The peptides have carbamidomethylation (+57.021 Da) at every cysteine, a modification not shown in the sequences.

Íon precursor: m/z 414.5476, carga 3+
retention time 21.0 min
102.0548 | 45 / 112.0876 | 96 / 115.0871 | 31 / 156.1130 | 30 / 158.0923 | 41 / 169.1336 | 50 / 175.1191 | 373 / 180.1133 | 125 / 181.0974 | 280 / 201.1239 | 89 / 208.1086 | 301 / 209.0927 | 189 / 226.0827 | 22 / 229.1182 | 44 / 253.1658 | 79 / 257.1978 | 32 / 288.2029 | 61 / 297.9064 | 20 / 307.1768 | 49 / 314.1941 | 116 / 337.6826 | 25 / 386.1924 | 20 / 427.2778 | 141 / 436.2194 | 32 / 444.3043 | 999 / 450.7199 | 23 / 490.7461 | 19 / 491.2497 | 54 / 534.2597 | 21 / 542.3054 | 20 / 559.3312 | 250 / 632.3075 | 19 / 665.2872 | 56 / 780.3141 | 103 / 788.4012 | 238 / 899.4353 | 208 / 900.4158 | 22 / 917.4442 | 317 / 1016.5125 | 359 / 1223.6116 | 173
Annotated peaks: y1 +R at 175.1191; y3 +LR at 444.3043; y4 +D at 559.3312; y5^2 +D at 337.6826; y6 +N at 788.4012; y7 +E at 917.4442; y8 +V at 1016.5125; b9^2 at 534.2597; y1-17 at 158.0923; y2-17 at 314.1941; y3-17 at 427.2778; y4-17 at 542.3054; y6-17^2 at 386.1924; y7-18 at 899.4353; y7-17 at 900.4158; b2-18 at 208.1086; b2-17 at 209.0927; b3-18 at 307.1768; b4-18 at 436.2194; b6-18 at 665.2872; b7-18 at 780.3141; int(VE-28) at 201.1239; int(VE) at 229.1182; immonium E at 102.0548; immonium R-17 at 112.0876
Best candidate: QPVENDDLRR 99%
Elemental formula: C50H84N18O19
Theoretical neutral mass: 1240.6160 Da
Intensity explained: 80%
Protein match: Putative K(+)-stimulated pyrophosphate-energized sodium pump (hppA, A0AA87NN75)
Precursor neutral mass: 1240.621 Da

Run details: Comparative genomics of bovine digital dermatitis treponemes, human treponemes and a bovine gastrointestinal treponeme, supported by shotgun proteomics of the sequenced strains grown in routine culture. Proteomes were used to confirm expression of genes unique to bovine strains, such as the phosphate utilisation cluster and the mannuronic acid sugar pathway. The sample: material: cell pellet. Cleavage enzyme: trypsin. For these measurements the instrument was Q Exactive.